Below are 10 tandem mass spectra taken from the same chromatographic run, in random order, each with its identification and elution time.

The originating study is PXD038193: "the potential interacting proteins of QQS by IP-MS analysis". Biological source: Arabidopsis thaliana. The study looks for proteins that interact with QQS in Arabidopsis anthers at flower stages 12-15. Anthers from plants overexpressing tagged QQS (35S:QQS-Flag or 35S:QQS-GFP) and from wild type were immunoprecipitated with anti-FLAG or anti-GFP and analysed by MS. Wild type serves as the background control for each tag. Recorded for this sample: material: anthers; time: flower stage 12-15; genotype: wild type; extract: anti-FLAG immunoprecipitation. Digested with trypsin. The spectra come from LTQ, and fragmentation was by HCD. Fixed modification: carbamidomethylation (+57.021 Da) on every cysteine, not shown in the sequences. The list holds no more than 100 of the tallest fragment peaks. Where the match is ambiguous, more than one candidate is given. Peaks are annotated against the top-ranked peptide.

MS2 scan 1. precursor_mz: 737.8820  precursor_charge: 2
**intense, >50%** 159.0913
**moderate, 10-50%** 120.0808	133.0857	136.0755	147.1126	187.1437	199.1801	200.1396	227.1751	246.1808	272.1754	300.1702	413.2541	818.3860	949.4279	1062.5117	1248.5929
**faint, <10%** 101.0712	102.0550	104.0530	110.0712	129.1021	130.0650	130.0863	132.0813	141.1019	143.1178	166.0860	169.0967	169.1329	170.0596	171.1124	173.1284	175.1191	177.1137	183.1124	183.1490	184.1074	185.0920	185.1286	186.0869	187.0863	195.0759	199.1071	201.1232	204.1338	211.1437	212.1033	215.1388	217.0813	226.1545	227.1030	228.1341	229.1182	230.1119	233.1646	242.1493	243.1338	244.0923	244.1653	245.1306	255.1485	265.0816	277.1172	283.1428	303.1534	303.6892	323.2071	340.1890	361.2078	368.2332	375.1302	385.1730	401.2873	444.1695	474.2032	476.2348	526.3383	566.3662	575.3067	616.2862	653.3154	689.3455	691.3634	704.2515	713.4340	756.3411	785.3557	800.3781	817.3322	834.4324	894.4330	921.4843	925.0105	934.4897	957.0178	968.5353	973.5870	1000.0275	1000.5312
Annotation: 147.1126: y1 +K, 246.1808: y2 +V, 361.2078: y3 +D, 476.2348: y4 +D, 575.3067: y5 +V, 689.3455: y6 +N, 818.3860: y7 +E, 949.4279: y8 +M, 1062.5117: y9 +L, 1248.5929: y10 +W, 227.1751: b2 +LL, 413.2541: b3 +W, 526.3383: b4 +L, 129.1021: y1-H2O, 130.0863: y1-NH3, 800.3781: y7-H2O, 616.2862: y10-NH3++, 199.1801: a2, 244.0923: int(EN), 245.1306: int(LM), 272.1754: int(LW-CO), 300.1702: int(LW), 375.1302: int(MEN), 444.1695: int(NVDD), 474.2032: int(MENV), 102.0550: imm(E), 104.0530: imm(M), 159.0913: imm(W)
Possible sequences:
- LLWLMENVDDVK	0.99
Recorded at 51.6 min

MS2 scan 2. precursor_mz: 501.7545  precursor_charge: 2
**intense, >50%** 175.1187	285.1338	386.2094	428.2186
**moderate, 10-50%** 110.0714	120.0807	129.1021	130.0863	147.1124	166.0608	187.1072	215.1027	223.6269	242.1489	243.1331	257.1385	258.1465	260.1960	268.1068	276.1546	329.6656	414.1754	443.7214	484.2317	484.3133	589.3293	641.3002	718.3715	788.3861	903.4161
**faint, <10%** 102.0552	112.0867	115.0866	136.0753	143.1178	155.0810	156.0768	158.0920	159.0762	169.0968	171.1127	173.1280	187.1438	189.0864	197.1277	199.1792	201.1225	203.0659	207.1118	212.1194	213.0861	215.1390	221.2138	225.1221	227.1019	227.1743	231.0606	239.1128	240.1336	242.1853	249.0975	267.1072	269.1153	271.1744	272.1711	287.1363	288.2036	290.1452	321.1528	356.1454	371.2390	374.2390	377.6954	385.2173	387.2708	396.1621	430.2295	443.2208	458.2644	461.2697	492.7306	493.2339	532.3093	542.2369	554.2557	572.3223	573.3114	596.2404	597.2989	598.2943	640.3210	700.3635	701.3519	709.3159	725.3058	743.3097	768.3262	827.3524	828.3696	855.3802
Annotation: 147.1124: y1 +K, 260.1960: y2 +L, 374.2390: y3 +N, 461.2697: y4 +S, 532.3093: y5 +A, 589.3293: y6 +G, 718.3715: y7 +E, 428.2186: y8++ +H, 285.1338: b2 +FH, 414.1754: b3 +E, 542.2369: b5 +GA, 743.3097: b7 +SN, 129.1021: y1-H2O, 130.0863: y1-NH3, 242.1853: y2-H2O, 258.1465: y5-NH3++, 700.3635: y7-H2O, 701.3519: y7-NH3, 396.1621: b3-H2O, 257.1385: a2, 102.0552: imm(E), 110.0714: imm(H), 120.0807: imm(F)
Possible sequences:
- FHEGASNLK	0.99
Recorded at 8.1 min

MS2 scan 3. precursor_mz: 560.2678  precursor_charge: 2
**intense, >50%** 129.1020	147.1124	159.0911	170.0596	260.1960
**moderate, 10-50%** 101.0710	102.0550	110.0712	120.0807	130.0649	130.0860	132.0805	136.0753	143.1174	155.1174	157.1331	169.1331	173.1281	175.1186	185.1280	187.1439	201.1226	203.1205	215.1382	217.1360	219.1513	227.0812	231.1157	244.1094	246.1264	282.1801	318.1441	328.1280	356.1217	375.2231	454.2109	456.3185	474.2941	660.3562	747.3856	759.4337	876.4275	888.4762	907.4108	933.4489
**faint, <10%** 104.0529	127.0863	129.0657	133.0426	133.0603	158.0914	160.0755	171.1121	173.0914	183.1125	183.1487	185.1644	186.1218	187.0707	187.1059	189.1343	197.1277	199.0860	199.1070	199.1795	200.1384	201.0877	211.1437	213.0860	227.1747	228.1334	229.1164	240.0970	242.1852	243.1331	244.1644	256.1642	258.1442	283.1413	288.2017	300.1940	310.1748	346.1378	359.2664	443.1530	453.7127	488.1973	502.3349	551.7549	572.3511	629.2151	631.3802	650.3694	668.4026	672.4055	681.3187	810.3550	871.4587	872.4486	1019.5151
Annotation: 147.1124: y1 +K, 260.1960: y2 +I, 375.2231: y3 +D, 474.2941: y4 +V, 660.3562: y6 +GE, 747.3856: y7 +S, 876.4275: y8 +E, 933.4489: y9 +G, 244.1094: b2 +WG, 129.1020: y1-H2O, 130.0860: y1-NH3, 242.1852: y2-H2O, 551.7549: prec-NH3++, 102.0550: imm(E), 159.0911: imm(W)
Possible sequences:
- WGESGEVDIK	0.85
- WGESGEVDLK	0.10
Leucine and isoleucine cannot be told apart here.
Recorded at 22.3 min

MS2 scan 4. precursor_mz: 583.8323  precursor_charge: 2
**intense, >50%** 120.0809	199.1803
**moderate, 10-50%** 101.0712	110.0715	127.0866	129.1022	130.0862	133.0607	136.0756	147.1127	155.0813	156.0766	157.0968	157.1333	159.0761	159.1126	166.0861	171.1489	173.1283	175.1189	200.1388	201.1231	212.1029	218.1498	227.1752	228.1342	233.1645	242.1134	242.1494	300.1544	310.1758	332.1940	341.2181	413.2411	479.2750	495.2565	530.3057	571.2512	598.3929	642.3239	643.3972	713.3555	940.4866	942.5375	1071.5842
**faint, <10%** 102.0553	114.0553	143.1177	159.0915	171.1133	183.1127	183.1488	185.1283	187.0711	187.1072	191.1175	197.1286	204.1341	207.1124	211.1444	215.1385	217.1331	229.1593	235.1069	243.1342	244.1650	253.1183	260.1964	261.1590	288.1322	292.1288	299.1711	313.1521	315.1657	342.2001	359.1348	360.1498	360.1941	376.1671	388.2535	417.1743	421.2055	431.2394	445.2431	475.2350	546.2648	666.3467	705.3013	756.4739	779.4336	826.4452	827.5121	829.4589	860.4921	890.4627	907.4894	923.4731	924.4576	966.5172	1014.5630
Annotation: 147.1127: y1 +K, 204.1341: y2 +G, 332.1940: y3 +Q, 495.2565: y4 +Y, 642.3239: y5 +F, 713.3555: y6 +A, 826.4452: y7 +L, 940.4866: y8 +N, 227.1752: b2 +LL, 341.2181: b3 +N, 129.1022: y1-H2O, 130.0862: y1-NH3, 187.1072: y2-NH3, 315.1657: y3-NH3, 313.1521: y5-NH3++, 199.1803: a2, 299.1711: int(NLA), 101.0712: imm(Q), 120.0809: imm(F), 136.0756: imm(Y)
Possible sequences:
- LLNLAFYQGK	0.99
Recorded at 43.3 min

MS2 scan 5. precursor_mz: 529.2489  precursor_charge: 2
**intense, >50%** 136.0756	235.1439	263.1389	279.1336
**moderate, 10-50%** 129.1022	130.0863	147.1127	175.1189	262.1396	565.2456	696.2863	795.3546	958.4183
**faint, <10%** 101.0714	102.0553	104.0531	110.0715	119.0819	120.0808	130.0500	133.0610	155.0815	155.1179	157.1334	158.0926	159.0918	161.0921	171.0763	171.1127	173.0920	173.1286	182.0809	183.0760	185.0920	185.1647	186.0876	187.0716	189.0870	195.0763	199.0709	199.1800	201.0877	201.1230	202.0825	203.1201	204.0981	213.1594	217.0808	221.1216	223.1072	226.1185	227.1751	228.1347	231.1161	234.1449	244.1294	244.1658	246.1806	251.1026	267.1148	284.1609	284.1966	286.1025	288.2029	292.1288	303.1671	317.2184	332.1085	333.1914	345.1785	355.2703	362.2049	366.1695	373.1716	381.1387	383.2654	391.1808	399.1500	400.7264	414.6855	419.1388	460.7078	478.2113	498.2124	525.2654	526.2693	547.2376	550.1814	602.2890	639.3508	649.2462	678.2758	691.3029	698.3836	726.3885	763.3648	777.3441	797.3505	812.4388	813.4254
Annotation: 147.1127: y1 +K, 262.1396: y2 +D, 391.1808: y3 +E, 478.2113: y4 +S, 565.2456: y5 +S, 696.2863: y6 +M, 795.3546: y7 +V, 958.4183: y8 +Y, 263.1389: b2 +VY, 362.2049: b3 +V, 129.1022: y1-H2O, 130.0863: y1-NH3, 244.1294: y2-H2O, 373.1716: y3-H2O, 547.2376: y5-H2O, 678.2758: y6-H2O, 777.3441: y7-H2O, 235.1439: a2, 189.0870: int(SE-CO), 199.0709: int(SE-H2O), 203.1201: int(VM-CO), 217.0808: int(SE), 231.1161: int(VM), 332.1085: int(SED), 419.1388: int(SSED), 102.0553: imm(E), 104.0531: imm(M), 136.0756: imm(Y)
Possible sequences:
- VYVMSSEDK	0.99
Recorded at 12.0 min

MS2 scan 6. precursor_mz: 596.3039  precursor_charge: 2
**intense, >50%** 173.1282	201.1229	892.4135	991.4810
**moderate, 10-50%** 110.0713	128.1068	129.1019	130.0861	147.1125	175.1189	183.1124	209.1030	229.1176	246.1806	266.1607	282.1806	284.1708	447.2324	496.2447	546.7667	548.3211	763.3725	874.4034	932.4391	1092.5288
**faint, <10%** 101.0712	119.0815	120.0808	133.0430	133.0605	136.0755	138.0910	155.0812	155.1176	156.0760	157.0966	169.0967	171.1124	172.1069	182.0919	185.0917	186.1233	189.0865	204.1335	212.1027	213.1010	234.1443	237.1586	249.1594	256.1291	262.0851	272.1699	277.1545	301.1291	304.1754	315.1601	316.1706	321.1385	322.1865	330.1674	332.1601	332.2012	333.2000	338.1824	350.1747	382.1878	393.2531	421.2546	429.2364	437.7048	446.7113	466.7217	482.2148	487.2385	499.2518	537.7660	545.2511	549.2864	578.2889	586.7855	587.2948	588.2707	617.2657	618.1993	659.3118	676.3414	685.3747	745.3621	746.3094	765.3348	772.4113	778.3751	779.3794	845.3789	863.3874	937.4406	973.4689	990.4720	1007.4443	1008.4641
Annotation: 147.1125: y1 +K, 284.1708: y2 +H, 447.2324: y3 +Y, 676.3414: y5 +QT, 763.3725: y6 +S, 382.1878: y6++, 892.4135: y7 +E, 446.7113: y7++, 991.4810: y8 +V, 496.2447: y8++, 1092.5288: y9 +T, 546.7667: y9++, 201.1229: b2 +VT, 429.2364: b4 +VE, 745.3621: b7 +SQT, 129.1019: y1-H2O, 130.0861: y1-NH3, 266.1607: y2-H2O, 659.3118: y5-NH3, 874.4034: y7-H2O, 437.7048: y7-H2O++, 973.4689: y8-H2O, 487.2385: y8-H2O++, 537.7660: y9-H2O++, 183.1124: b2-H2O, 282.1806: b3-H2O, 173.1282: a2, 587.2948: prec-H2O++, 229.1176: int(VE), 301.1291: int(YH), 330.1674: int(TVE), 101.0712: imm(Q), 110.0713: imm(H), 136.0755: imm(Y)
Possible sequences:
- VTVESQTYHK	0.99
Recorded at 8.4 min

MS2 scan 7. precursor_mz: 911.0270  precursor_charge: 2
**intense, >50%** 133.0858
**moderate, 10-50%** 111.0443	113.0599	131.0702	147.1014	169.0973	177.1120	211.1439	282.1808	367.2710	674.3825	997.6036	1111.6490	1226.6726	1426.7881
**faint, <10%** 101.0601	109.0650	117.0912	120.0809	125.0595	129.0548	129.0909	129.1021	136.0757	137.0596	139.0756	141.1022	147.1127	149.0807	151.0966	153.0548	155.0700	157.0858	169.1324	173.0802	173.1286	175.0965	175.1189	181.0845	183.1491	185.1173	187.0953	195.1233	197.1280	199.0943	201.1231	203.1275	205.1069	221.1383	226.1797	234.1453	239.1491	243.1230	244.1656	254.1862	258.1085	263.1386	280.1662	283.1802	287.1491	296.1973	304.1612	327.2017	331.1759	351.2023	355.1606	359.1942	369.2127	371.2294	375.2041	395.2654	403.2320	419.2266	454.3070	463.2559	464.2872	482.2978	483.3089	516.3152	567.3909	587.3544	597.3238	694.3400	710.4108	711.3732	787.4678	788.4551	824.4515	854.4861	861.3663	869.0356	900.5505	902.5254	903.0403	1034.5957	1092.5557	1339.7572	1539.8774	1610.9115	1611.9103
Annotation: 175.1189: y1 +R, 304.1612: y2 +E, 403.2320: y3 +V, 516.3152: y4 +L, 587.3544: y5 +A, 674.3825: y6 +S, 787.4678: y7 +I, 900.5505: y8 +L, 997.6036: y9 +P, 1111.6490: y10 +N, 1226.6726: y11 +D, 1339.7572: y12 +L, 1426.7881: y13 +S, 1539.8774: y14 +I, 1610.9115: y15 +A, 854.4861: y16++ +P, 211.1439: b2 +IP, 282.1808: b3 +A, 395.2654: b4 +I, 482.2978: b5 +S, 710.4108: b7 +LD, 824.4515: b8 +N, 1034.5957: b10 +PL, 464.2872: b5-H2O, 183.1491: a2, 254.1862: a3, 367.2710: a4, 369.2127: int(PAIS), 371.2294: int(SALV), 597.3238: int(PAISLD), 1611.9103: y15 M+1
Possible sequences:
- IPAISLDNPLISALVER	0.99
Recorded at 55.7 min

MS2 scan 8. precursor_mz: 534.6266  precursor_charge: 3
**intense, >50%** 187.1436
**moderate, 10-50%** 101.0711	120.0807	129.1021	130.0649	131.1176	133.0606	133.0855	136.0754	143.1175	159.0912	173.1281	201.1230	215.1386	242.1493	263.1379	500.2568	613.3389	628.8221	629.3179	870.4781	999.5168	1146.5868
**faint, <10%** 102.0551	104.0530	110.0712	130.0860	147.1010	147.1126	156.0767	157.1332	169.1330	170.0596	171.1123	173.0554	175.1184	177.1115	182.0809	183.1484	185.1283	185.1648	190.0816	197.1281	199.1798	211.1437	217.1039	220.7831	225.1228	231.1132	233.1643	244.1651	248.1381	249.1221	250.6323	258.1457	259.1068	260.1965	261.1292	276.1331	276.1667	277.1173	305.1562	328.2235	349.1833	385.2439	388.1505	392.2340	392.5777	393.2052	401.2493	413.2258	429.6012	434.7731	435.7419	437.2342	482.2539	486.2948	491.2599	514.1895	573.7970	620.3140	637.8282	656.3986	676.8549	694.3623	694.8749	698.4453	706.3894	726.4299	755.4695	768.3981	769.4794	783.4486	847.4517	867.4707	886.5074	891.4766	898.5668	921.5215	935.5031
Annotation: 175.1184: y1 +R, 276.1667: y2 +T, 413.2258: y3 +H, 500.2568: y4 +S, 250.6323: y4++, 613.3389: y5 +I, 726.4299: y6 +L, 783.4486: y7 +G, 870.4781: y8 +S, 435.7419: y8++, 999.5168: y9 +E, 1146.5868: y10 +F, 573.7970: y10++, 637.8282: y11++ +Q, 694.3623: y12++ +L, 215.1386: b2 +TL, 328.2235: b3 +L, 491.2599: y9-H2O++, 628.8221: y11-H2O++, 629.3179: y11-NH3++, 197.1281: b2-H2O, 187.1436: a2, 143.1175: int(GL-CO), 171.1123: int(GL), 173.1281: int(IS-CO), 201.1230: int(IS), 242.1493: int(LQ), 248.1381: int(QF-CO), 249.1221: int(FE-CO), 258.1457: int(SGL), 259.1068: int(FE-H2O), 276.1331: int(QF), 277.1173: int(FE), 101.0711: imm(Q), 102.0551: imm(E), 110.0712: imm(H), 120.0807: imm(F)
Possible sequences:
- TLLQFESGLISHTR	0.99
Recorded at 47.3 min

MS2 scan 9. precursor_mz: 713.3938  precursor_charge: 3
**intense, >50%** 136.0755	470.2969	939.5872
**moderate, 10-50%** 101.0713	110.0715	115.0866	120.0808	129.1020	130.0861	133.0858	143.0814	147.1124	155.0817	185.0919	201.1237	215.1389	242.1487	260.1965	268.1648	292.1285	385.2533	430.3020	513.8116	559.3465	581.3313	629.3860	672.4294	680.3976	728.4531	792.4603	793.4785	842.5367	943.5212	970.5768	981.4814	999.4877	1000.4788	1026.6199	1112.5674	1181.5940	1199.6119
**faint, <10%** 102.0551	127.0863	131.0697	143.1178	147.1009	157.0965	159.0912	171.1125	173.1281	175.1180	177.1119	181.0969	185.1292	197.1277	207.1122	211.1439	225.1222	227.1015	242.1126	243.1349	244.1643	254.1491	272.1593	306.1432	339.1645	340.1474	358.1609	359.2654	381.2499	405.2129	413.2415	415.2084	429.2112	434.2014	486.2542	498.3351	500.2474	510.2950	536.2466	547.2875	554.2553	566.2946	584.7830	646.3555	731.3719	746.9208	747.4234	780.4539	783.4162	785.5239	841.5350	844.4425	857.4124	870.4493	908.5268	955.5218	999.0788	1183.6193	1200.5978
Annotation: 147.1124: y1 +K, 260.1965: y2 +I, 359.2654: y3 +V, 430.3020: y4 +A, 559.3465: y5 +E, 672.4294: y6 +L, 842.5367: y8 +GL, 939.5872: y9 +P, 470.2969: y9++, 1026.6199: y10 +S, 513.8116: y10++, 746.9208: y14++, 143.0814: b2 +AA, 306.1432: b3 +Y, 434.2014: b4 +Q, 547.2875: b5 +L, 646.3555: b6 +V, 783.4162: b7 +H, 870.4493: b8 +S, 999.4877: b9 +E, 500.2474: b9++, 1112.5674: b10 +I, 1199.6119: b11 +S, 129.1020: y1-H2O, 130.0861: y1-NH3, 981.4814: b9-H2O, 1181.5940: b11-H2O, 115.0866: a2, 127.0863: int(PG-CO), 143.1178: int(GL-CO), 155.0817: int(PG), 157.0965: int(SP-CO), 171.1125: int(GL), 173.1281: int(IS-CO), 185.0919: int(SP), 201.1237: int(IS), 215.1389: int(EI-CO), 225.1222: int(EI-H2O), 242.1126: int(SPG), 242.1487: int(QL), 243.1349: int(EI), 268.1648: int(PGL), 292.1285: int(YQ), 381.2499: int(PGLL), 405.2129: int(YQL), 413.2415: int(GLLE), 510.2950: int(PGLLE), 581.3313: int(PGLLEA), 101.0713: imm(Q), 102.0551: imm(E), 110.0715: imm(H), 136.0755: imm(Y), 747.4234: y14++ M+1
Possible sequences:
- AAYQLVHSEISPGLLEAVIK	0.90
Recorded at 53.0 min

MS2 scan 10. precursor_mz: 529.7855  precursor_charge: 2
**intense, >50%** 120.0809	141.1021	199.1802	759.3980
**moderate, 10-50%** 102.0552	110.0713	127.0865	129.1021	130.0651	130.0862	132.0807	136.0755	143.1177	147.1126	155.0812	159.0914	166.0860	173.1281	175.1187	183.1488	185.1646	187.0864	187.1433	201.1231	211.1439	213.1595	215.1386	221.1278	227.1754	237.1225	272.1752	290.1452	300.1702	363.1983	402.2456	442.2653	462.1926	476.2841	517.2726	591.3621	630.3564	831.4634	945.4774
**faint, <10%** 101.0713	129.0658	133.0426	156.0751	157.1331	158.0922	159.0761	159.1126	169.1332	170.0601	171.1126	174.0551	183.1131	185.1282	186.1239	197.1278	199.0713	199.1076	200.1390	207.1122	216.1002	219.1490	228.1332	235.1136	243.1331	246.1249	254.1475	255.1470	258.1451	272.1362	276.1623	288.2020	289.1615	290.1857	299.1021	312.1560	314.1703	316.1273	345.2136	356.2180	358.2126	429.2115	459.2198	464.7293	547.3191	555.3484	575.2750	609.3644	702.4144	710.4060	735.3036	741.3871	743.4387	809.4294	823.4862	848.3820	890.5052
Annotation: 175.1187: y1 +R, 289.1615: y2 +N, 402.2456: y3 +L, 517.2726: y4 +D, 630.3564: y5 +L, 759.3980: y6 +E, 945.4774: y7 +W, 300.1702: b2 +LW, 429.2115: b3 +E, 158.0922: y1-NH3, 272.1362: y2-NH3, 741.3871: y6-H2O, 464.7293: y7-NH3++, 272.1752: a2, 102.0552: imm(E), 159.0914: imm(W)
Possible sequences:
- LWELDLNR	0.99
Probably co-isolated: LLEFLPPTK/2 at m/z 529.32, with 147.1126: y1, 227.1754: b2, 345.2136: y3, 356.2180: b3, 442.2653: y4, 555.3484: y5, 702.4144: y6, 831.4634: y7
Recorded at 43.0 min